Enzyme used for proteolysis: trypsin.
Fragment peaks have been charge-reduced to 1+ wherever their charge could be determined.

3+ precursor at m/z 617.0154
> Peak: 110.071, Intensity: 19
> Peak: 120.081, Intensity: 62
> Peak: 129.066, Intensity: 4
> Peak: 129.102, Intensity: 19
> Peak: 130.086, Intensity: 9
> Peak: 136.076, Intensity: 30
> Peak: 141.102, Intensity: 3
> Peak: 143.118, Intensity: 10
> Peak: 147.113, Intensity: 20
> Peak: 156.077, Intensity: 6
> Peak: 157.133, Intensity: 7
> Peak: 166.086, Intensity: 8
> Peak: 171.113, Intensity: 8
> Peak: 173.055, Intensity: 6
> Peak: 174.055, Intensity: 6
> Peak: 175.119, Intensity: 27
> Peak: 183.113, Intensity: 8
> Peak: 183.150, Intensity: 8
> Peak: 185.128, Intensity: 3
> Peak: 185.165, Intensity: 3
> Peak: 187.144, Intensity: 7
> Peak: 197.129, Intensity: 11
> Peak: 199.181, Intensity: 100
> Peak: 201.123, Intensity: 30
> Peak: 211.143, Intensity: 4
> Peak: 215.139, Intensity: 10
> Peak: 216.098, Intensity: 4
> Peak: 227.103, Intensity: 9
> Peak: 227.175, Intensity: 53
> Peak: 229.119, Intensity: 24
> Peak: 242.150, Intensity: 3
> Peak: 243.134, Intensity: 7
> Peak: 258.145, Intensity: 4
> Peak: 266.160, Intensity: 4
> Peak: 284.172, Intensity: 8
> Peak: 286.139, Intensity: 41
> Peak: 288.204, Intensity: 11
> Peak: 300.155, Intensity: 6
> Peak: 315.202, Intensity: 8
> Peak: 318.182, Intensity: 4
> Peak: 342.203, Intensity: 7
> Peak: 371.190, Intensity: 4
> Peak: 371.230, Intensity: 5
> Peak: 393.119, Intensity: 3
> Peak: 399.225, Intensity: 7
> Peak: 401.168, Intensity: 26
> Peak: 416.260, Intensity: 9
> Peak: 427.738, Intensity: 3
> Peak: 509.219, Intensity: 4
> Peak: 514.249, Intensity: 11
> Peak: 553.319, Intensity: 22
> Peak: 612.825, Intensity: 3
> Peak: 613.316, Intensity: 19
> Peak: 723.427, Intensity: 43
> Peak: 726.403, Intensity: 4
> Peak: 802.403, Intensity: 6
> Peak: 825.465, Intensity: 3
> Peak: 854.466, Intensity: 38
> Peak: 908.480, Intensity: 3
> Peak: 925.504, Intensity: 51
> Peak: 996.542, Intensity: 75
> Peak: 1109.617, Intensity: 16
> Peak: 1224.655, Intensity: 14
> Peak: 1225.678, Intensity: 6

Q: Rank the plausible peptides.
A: ILIDGLDIAAMGLHQLR
Probability: 99%

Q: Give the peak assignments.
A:
immonium H: 110.071
int GL-CO: 143.118
int IA-CO: 157.133
int GL: 171.113
int DG: 173.055
y1: 175.119
int IA: 185.128
a2: 199.181
int ID-CO: 201.123
b2: 227.175
int ID: 229.119
int QL: 242.150
int IDG: 286.139
y2: 288.204
int DIA: 300.155
int LID: 342.203
int DIAA: 371.190
int LIDG: 399.225
int DGLD: 401.168
y3: 416.260
y7++: 427.738
y4: 553.319
y11++: 612.825
y6: 723.427
y7: 854.466
y8-NH3: 908.480
y8: 925.504
y9: 996.542
y10: 1109.617
y11: 1224.655

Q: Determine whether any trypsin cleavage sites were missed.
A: There are none.

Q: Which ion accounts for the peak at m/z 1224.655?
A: m/z 1224.655 is due to y11, that is, the last 11 residues (DIAAMGLHQLR), charge 1+.

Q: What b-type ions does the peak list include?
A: b2.